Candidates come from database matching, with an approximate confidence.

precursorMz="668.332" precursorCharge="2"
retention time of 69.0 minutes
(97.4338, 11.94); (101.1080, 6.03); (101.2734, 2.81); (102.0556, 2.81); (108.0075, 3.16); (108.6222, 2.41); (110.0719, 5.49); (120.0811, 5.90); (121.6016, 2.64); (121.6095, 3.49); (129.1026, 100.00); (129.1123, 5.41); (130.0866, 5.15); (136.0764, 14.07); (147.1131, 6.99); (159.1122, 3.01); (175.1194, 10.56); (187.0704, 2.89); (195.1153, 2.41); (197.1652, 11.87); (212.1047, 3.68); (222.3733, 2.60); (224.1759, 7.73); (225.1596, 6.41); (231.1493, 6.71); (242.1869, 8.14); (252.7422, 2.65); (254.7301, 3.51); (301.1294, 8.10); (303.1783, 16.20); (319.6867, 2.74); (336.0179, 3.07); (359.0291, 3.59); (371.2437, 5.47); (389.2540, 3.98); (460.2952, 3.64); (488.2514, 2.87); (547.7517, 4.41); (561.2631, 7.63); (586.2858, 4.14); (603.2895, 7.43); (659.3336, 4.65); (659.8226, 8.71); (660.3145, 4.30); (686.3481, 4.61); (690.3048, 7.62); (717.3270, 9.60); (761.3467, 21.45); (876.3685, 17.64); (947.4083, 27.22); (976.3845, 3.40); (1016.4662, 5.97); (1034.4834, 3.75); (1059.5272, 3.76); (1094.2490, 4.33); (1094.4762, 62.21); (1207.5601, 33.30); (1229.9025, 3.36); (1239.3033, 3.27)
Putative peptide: KLFADAEEEQR
Probability: 99%
Mods: none
Calculated mass: 1334.6466 Da
Share of listed intensity explained: 50%
Cleavages seen: 9 of 10
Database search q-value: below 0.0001
Organism: Mus musculus
Labelled peaks:
mz,ion
101.1080,a1
102.0556,imm E
120.0811,imm F
129.1123,imm R
175.1194,y1
187.0704,AD internal
224.1759,b2-H2O
225.1596,b2-NH3
242.1869,b2
303.1783,y2
371.2437,b3-H2O
389.2540,b3
460.2952,b4
561.2631,y4
659.8226,prec-NH3++
690.3048,y5
761.3467,y6
876.3685,y7
947.4083,y8
1016.4662,b9-NH3
1094.4762,y9
1207.5601,y10

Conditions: Organism(s): Mus musculus. Peptides were produced with trypsin as the protease. Measured on Q Exactive Plus (HCD).